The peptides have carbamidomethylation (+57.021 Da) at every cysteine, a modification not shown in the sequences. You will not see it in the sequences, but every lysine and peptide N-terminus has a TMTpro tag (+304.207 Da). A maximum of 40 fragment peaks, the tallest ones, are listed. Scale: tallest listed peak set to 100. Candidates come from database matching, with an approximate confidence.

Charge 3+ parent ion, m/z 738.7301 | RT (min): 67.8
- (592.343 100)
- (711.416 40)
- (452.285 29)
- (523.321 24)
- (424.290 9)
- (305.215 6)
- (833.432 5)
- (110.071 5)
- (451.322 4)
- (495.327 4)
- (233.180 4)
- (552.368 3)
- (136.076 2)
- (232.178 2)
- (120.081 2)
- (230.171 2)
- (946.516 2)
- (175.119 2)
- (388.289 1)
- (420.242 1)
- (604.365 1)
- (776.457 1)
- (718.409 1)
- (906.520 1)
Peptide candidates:
* DLANDIMTLM(+15.99)SHTK, 0.60
* DLANDIM(+15.99)TLMSHTK, 0.25
Same sequence; the site is what is uncertain.
Source protein: AP-3 complex subunit delta-1 (AP3D1, O14617) | Protein positions: 146-159 | Measured neutral mass: 2213.168 Da
Fragment ions, taking the likeliest candidate:
305.22: tag ion
833.43: b5
110.07: imm H
451.32: y1
552.37: y2
946.52: b6
420.24: b1
604.37: b3
776.46: y4
718.41: b4

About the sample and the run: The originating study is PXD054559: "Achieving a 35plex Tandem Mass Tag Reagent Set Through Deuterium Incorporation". Organism(s): Homo sapiens. Conditions of this sample: material: cells. Enzyme used for proteolysis: trypsin. Fragmentation type: HCD.